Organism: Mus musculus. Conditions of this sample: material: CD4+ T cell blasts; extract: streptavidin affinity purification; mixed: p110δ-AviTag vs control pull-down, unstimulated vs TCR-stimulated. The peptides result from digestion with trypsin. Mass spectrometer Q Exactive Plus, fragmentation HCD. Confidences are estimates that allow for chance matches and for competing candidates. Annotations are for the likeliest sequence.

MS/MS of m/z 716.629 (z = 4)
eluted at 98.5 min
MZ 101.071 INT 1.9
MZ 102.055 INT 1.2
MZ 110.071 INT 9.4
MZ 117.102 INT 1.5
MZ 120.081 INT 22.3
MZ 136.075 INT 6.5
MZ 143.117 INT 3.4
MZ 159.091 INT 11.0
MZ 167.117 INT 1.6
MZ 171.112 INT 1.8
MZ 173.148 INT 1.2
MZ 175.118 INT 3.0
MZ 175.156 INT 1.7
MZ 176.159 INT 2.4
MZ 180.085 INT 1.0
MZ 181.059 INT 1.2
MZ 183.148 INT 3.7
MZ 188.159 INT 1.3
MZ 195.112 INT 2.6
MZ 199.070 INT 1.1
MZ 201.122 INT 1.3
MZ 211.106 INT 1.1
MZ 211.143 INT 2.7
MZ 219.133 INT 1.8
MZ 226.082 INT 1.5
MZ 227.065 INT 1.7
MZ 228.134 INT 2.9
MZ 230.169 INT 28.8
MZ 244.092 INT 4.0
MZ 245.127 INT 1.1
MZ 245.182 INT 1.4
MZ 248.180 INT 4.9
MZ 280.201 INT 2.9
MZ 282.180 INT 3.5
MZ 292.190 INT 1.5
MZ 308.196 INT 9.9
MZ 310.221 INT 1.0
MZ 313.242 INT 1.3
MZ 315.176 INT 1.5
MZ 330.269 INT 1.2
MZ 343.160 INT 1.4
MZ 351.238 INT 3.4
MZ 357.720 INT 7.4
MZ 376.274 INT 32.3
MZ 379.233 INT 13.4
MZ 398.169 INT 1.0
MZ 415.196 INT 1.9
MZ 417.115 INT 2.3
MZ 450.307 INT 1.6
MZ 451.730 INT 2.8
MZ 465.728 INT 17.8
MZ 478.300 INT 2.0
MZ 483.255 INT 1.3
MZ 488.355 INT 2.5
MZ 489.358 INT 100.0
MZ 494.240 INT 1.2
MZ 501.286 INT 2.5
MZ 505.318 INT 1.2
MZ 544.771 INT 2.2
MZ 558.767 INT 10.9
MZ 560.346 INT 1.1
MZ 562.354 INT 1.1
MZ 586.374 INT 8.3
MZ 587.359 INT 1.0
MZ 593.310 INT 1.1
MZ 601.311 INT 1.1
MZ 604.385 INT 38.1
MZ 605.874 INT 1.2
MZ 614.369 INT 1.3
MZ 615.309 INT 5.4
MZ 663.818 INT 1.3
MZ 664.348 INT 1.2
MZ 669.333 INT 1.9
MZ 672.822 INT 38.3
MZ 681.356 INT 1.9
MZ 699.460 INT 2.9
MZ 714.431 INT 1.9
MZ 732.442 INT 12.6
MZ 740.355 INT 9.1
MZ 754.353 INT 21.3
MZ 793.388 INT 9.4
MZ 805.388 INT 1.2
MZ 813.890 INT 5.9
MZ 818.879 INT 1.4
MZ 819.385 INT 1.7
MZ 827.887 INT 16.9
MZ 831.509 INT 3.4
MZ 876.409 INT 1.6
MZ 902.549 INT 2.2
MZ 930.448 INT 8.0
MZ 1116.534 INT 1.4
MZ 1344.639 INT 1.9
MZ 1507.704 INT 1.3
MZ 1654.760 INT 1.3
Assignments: 376.27 is y1 +K[TMT6plex], 489.36 is y2 +L, 245.18 is y2²⁺, 604.39 is y3 +D, 732.44 is y4 +Q, 831.51 is y5 +V, 902.55 is y6 +A, 593.31 is b3 +[TMT6plex]-FSE, 664.35 is b4 +A, 793.39 is b5 +E, 930.45 is b6 +H, 465.73 is b6²⁺, 1116.53 is b7 +W, 558.77 is b7²⁺, 615.31 is b8²⁺ +L, 1344.64 is b9 +D, 672.82 is b9²⁺, 1507.70 is b10 +Y, 754.35 is b10²⁺, 1654.76 is b11 +F, 827.89 is b11²⁺, 876.41 is b12²⁺ +P, 586.37 is y3-H2O, 587.36 is y3-NH3, 714.43 is y4-H2O, 357.72 is y4-H2O²⁺, 663.82 is b9-H2O²⁺, 818.88 is b11-H2O²⁺, 143.12 is internal AV-CO, 167.12 is internal PP-CO, 171.11 is internal AV, 183.15 is internal PL-CO, 195.11 is internal PP, 211.14 is internal PL, 228.13 is internal VQ, 244.09 is internal QD, 245.13 is internal FP, 282.18 is internal PLA, 308.20 is internal PPL, 343.16 is internal VQD, 379.23 is internal PPLA, 415.20 is internal WLD, 478.30 is internal PPLAV, 101.07 is imm Q, 102.06 is imm E, 110.07 is imm H, 120.08 is imm F, 136.08 is imm Y, 159.09 is imm W, 230.17 is whole tag, 819.39 is b11-H2O²⁺ 13C
Best hit: [TMT6plex]-FSEAEHWLDYFPPLAVQDLK[TMT6plex] [near certain]
Mods: a TMT 6/10/11-plex tag on the N-terminus and a TMT 6/10/11-plex tag on K20
Elemental formula: C131[13C]8H201N27[15N]2O36
Calculated monoisotopic mass: 2862.4998 Da
Share of listed intensity explained: 85%
Cleavages seen: 16 of 19
From protein: Leucine--tRNA ligase, cytoplasmic (Lars1, Q8BMJ2)
Protein's organism: Mus musculus
Stretches of unproven order: F1-E3, P13-L14